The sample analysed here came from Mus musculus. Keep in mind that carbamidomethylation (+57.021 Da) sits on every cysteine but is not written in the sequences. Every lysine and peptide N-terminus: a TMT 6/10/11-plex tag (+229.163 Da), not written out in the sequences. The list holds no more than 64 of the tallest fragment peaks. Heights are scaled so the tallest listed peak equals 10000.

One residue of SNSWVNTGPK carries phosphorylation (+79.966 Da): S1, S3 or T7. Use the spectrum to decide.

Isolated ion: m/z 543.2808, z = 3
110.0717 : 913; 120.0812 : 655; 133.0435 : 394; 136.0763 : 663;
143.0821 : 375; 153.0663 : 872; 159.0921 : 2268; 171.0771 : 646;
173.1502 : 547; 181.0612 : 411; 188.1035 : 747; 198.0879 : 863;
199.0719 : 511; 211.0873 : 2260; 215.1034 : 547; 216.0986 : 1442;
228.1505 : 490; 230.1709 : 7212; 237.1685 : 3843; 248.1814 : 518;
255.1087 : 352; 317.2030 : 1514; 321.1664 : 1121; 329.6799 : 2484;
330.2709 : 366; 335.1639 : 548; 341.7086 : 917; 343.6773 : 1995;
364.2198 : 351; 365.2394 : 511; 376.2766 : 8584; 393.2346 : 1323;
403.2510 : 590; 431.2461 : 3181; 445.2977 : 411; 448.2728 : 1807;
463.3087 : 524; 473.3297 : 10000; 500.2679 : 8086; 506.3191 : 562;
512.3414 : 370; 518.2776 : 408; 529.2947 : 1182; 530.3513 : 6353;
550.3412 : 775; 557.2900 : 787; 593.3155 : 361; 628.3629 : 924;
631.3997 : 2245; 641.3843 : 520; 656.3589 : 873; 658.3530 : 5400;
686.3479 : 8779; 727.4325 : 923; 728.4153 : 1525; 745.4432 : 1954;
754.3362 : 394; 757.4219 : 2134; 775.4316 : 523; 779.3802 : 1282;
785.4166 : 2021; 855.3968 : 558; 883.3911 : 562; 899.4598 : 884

The modification lies on S3, hence SNS(+79.97)WVNTGPK. Agreement with b1 at 317.2030 and b2 at 431.2461 is found for S3 but not for S1. It is S3, and not T7, that fits y4 at 631.3997, y5 at 745.4432 and b5 at 883.3911.

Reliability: very strong, 99%
Ion assignments: 376.28 [y1]; 473.33 [y2]; 237.17 [y2^2]; 530.35 [y3]; 631.40 [y4]; 745.44 [y5]; 317.20 [b1]; 431.25 [b2]; 883.39 [b5]; 512.34 [y3-H2O]; 727.43 [y5-H2O]; 728.42 [y5-NH3]; 364.22 [y5-H2O^2]; 500.27 [b3-H3PO4]; 686.35 [b4-H3PO4]; 785.42 [b5-H3PO4]; 899.46 [b6-H3PO4]; 403.25 [a2]; 855.40 [a5]; 188.10 [int(NT-CO)]; 198.09 [int(NT-H2O)]; 216.10 [int(NT)]; 159.09 [immonium W]; 230.17 [cleaved tag]